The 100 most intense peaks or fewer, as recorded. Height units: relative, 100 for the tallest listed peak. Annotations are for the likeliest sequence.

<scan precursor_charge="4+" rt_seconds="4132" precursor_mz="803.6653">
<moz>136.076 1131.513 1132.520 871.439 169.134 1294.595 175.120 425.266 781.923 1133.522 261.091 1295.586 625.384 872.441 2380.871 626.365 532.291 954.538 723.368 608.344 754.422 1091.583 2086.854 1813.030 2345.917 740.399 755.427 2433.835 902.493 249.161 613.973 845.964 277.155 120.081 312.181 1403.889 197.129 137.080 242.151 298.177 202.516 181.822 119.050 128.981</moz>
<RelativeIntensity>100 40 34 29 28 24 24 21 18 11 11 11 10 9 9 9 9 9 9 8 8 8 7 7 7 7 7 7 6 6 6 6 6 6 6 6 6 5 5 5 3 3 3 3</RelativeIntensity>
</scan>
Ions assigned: 136.076 -> imm(Y) | 1131.513 -> b11 | 1132.520 -> b11 iso1 | 871.439 -> b9 | 169.134 -> a2 | 1294.595 -> b12 | 175.120 -> y1 | 425.266 -> y3 | 781.923 -> y14(2+) | 1133.522 -> b11 iso2 | 261.091 -> int(ME) | 625.384 -> y5 | 872.441 -> b9 iso1 | 626.365 -> b7 | 954.538 -> y8 | 723.368 -> b8-NH3 | 608.344 -> b7-H2O | 754.422 -> y6 | 1091.583 -> y9 | 740.399 -> b8 | 755.427 -> y6 iso1 | 902.493 -> y16(2+) | 249.161 -> int(YL-CO) | 845.964 -> y15(2+) | 277.155 -> int(YL) | 312.181 -> y2 | 197.129 -> b2 | 137.080 -> imm(Y) iso1 | 242.151 -> int(LQ) | 298.177 -> b3
Candidate: PVTGGTINMMEYLLQGSVLDHSLESLIHR picked at isotope +1 (good, 90%)
Modified residues: none | Chemical formula: C140H228N38O44S2 | Monoisotopic mass: 3209.6213 Da | Matched intensity: 84% | Bond coverage: 17 of 28 | Source protein: Mediator of RNA polymerase II transcription subunit 18 (MED18, Q9BUE0) | Organism: Homo sapiens | Observed mass: 3210.632 Da (M+1 peak) | Order taken from the database: P1-V2, G4-I7, M10-E11, G16-D20, S22-L23, S25-L26

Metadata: This sample is of Homo sapiens origin. Fragmentation type: HCD.